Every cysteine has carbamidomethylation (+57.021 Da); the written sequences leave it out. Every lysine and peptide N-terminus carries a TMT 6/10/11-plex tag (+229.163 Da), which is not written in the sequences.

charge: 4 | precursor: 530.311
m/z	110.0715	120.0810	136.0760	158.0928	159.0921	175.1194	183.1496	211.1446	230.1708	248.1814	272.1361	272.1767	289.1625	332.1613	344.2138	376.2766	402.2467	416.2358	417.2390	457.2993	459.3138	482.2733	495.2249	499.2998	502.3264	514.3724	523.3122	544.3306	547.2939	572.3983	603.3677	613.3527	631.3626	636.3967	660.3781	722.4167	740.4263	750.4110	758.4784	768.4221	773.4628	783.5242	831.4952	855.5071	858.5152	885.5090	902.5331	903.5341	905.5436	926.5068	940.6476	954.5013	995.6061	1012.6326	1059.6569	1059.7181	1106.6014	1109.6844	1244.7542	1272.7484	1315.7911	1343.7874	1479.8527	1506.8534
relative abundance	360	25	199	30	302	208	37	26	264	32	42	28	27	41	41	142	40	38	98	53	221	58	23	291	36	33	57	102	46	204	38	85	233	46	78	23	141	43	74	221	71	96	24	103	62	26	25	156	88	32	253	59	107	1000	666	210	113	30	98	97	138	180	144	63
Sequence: KGRPDPYAYIPLNR (prob. 99%)
Mods: only the fixed ones
Chemical formula: C92[13C]8H158N24[15N]2O24
Calculated mass: 2117.2151 Da
Bond coverage: 9 of 13
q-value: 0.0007
Protein match: RRP12-like protein (RRP12, Q5JTH9)
Annotated peaks: 175.1194 y1; 289.1625 y2; 402.2467 y3; 499.2998 y4; 1106.6014 y9; 1012.6326 b5; 1109.6844 b6; 1272.7484 b7; 1343.7874 b8; 1506.8534 b9; 158.0928 y1-NH3; 272.1361 y2-NH3; 482.2733 y4-NH3; 783.5242 b3-NH3; 995.6061 b5-NH3; 1244.7542 a7; 1315.7911 a8; 332.1613 int PYA; 495.2249 int PYAY; 136.0760 Y immonium; 230.1708 cleaved tag

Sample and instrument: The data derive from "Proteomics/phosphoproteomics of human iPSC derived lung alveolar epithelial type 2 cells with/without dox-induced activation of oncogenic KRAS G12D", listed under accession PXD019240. Sample source (organism): Homo sapiens. Human iPSC-derived alveolar epithelial type 2 cells (iAEC2s) engineered with a doxycycline-inducible oncogenic KRAS G12D cassette were used to model the earliest events of lung adenocarcinoma initiation. Dox-exposed and vehicle-exposed cells were compared by TMT-labelled deep proteomics and phosphoproteomics; all eight samples were pooled in one TMT set, so every run holds both conditions. Conditions of this sample: strain: iPSC line with NKX2-1 GFP and SFTPC tdTomato reporters; material: iPSC-derived alveolar epithelial type 2 cells; genotype: doxycycline-inducible KRAS G12D in AAVS1; extract: whole proteome; tmt mix: doxycycline vs vehicle. Cleavage enzyme: trypsin. Tandem mass spectra were obtained on Q Exactive HF-X. Where isotope peaks gave a fragment's charge, it was converted to its singly charged m/z.